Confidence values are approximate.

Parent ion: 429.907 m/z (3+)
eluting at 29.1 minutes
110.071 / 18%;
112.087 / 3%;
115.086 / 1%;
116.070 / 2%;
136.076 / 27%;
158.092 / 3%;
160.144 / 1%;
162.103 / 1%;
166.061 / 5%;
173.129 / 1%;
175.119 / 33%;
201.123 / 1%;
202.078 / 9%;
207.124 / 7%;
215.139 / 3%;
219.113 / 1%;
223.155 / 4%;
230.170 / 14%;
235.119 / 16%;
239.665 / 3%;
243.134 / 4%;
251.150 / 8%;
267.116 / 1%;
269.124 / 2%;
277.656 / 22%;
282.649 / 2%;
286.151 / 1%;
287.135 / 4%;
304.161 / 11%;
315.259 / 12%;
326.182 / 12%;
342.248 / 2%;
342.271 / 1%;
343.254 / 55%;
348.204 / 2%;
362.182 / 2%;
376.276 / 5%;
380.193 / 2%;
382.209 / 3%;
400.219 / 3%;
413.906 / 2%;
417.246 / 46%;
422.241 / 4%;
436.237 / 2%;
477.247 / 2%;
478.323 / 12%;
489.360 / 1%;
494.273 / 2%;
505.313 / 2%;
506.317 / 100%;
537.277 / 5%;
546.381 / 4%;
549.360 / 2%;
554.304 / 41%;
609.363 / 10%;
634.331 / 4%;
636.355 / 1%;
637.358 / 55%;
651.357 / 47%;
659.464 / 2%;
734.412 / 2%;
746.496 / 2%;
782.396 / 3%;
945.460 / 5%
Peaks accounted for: 175.119 [y1 +R], 304.161 [y2 +E], 417.246 [y3 +L], 554.304 [y4 +H], 277.656 [y4^2], 651.357 [y5 +P], 326.182 [y5^2], 782.396 [y6 +M], 945.460 [y7 +Y], 343.254 [b1 +(tmt)-L], 506.317 [b2 +Y], 637.358 [b3 +M], 734.412 [b4 +P], 436.237 [b5^2 +H], 158.092 [y1-17], 286.151 [y2-18], 287.135 [y2-17], 400.219 [y3-17], 537.277 [y4-17], 634.331 [y5-17], 315.259 [a1], 478.323 [a2], 609.363 [a3], 207.124 [PH-28 internal], 215.139 [LE-28 internal], 223.155 [HL-28 internal], 235.119 [PH internal], 243.134 [LE internal], 251.150 [HL internal], 348.204 [PHL internal], 362.182 [HLE-18 internal], 380.193 [HLE internal], 477.247 [PHLE internal], 110.071 [imm(H)], 112.087 [imm(R-17)], 136.076 [imm(Y)], 230.170 [whole tag]
Call: (tmt)-LYMPHLER, 0.99
Mods: a TMT 6/10/11-plex tag on the N-terminus | Molecular formula: C56[13C]4H95N14[15N]O14S | Theoretical neutral mass: 1286.7008 Da | Explained intensity: 90% | Bond coverage: 7 of 7 | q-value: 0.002

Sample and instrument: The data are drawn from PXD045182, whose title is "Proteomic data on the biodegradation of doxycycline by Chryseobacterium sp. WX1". Taxonomy: Chryseobacterium sp. P567. Conditions of this sample: strain: WX1; material: cells; time: 24 h; medium: doxycycline degradation medium. Proteolysis: trypsin. Which instrument and fragmentation? Orbitrap Exploris 480 and HCD.